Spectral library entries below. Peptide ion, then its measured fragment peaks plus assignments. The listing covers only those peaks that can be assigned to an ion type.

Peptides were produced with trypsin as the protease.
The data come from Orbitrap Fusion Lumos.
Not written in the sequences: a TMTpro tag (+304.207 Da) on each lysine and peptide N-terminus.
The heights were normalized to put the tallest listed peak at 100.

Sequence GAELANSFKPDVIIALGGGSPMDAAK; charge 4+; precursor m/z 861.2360
picco 1526.881: 2 b9
picco 1210.194: 2 b19++
picco 1194.609: 9 y10
picco 1176.596: 2 y10-H2O
picco 1153.174: 3 b17++
picco 1137.588: 4 y9
picco 1124.662: 4 b16++
picco 1094.580: 3 b8
picco 1080.567: 3 y8
picco 1068.120: 21 b15++
picco 1032.601: 19 b14++
picco 1023.544: 3 y7
picco 976.059: 37 b13++
picco 947.510: 4 b7
picco 936.513: 34 y6
picco 919.517: 25 b12++
picco 869.983: 21 b11++
picco 839.460: 7 y5
picco 763.943: 100 b9++
picco 755.432: 4 b9-NH3++
picco 754.937: 3 b9-H2O++
picco 746.436: 10 b5
picco 708.420: 22 y4
picco 675.399: 9 b4
picco 609.360: 4 internal PDVIIA
picco 593.393: 19 y3
picco 562.315: 7 b3
picco 538.326: 3 internal PDVII
picco 522.357: 24 y2
picco 468.760: 19 y6++
picco 451.320: 22 y1
picco 425.239: 8 internal PDVI
picco 415.164: 4 internal PMDA
picco 344.127: 10 internal PMD
picco 312.155: 12 internal PDV
picco 305.214: 3 cleaved tag
picco 229.100: 3 internal PM
picco 213.086: 4 internal PD
picco 201.105: 5 internal PM-CO
Certainty: near certain, 99%

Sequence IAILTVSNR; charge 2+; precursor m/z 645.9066
picco 1002.654: 8 b7
picco 984.642: 5 b7-H2O
picco 915.615: 7 b6
picco 897.610: 15 b6-H2O
picco 873.514: 100 y8
picco 816.550: 34 b5
picco 802.478: 27 y7
picco 798.540: 32 b5-H2O
picco 715.503: 51 b4
picco 689.393: 27 y6
picco 672.367: 6 y6-NH3
picco 636.900: 24 precursor-H2O++
picco 602.419: 69 b3
picco 576.309: 18 y5
picco 574.425: 7 a3
picco 489.335: 52 b2
picco 475.262: 12 y4
picco 458.236: 6 y4-NH3
picco 418.298: 72 b1
picco 399.260: 6 internal AILT
picco 390.304: 35 a1
picco 376.193: 13 y3
picco 359.167: 23 y3-NH3
picco 305.214: 26 cleaved tag
picco 289.162: 7 y2
picco 272.135: 18 y2-NH3
picco 175.119: 39 y1
Certainty: near certain, 99%

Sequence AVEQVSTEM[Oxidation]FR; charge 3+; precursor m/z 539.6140
picco 885.417: 12 y7
picco 831.491: 3 b5
picco 821.415: 27 y7-CH4SO
picco 786.344: 46 y6
picco 732.420: 74 b4
picco 722.345: 90 y6-CH4SO
picco 704.426: 9 a4
picco 699.311: 13 y5
picco 635.314: 23 y5-CH4SO
picco 604.362: 87 b3
picco 598.266: 12 y4
picco 576.367: 10 a3
picco 534.266: 15 y4-CH4SO
picco 498.234: 4 y8-H2O++
picco 475.319: 100 b2
picco 469.223: 8 y3
picco 447.325: 8 a2
picco 405.225: 12 y3-CH4SO
picco 376.251: 76 b1
picco 348.257: 8 a1
picco 322.187: 7 y2
picco 305.214: 10 cleaved tag
picco 258.108: 7 internal EQ
picco 240.098: 9 internal EQ-H2O
Certainty: near certain, 99%

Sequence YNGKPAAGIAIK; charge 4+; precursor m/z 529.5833
picco 824.482: 25 b11-NH3++
picco 740.943: 3 b9++
picco 684.399: 25 b8++
picco 655.888: 5 b7++
picco 635.439: 10 y3
picco 620.370: 6 b6++
picco 564.404: 12 y2
picco 536.325: 42 b4++
picco 451.319: 100 y1
picco 305.214: 12 cleaved tag
picco 297.156: 3 internal PAAG
Certainty: near certain, 99%

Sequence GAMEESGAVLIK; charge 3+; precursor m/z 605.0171
picco 1249.636: 2 b10
picco 1136.555: 12 b9
picco 1037.487: 51 b8
picco 1019.473: 2 b8-H2O
picco 1009.493: 7 a8
picco 966.450: 27 b7
picco 948.441: 5 b7-H2O
picco 909.430: 7 b6
picco 904.611: 1 y6
picco 891.419: 2 b6-H2O
picco 822.397: 22 b5
picco 804.384: 5 b5-H2O
picco 794.401: 2 a5
picco 776.555: 10 y4
picco 693.355: 60 b4
picco 677.487: 54 y3
picco 665.359: 4 a4
picco 659.477: 1 y3-H2O
picco 616.363: 3 y9-H2O++
picco 564.402: 93 y2
picco 564.314: 64 b3
picco 536.317: 2 a3
picco 451.319: 100 y1
picco 433.272: 24 b2
picco 362.235: 3 b1
picco 305.213: 5 cleaved tag
picco 261.090: 2 internal ME
picco 259.092: 7 internal EE
picco 241.081: 4 internal EE-H2O
picco 228.134: 2 internal GAV
picco 216.097: 3 internal SGA
picco 213.160: 3 internal VL
Certainty: near certain, 99%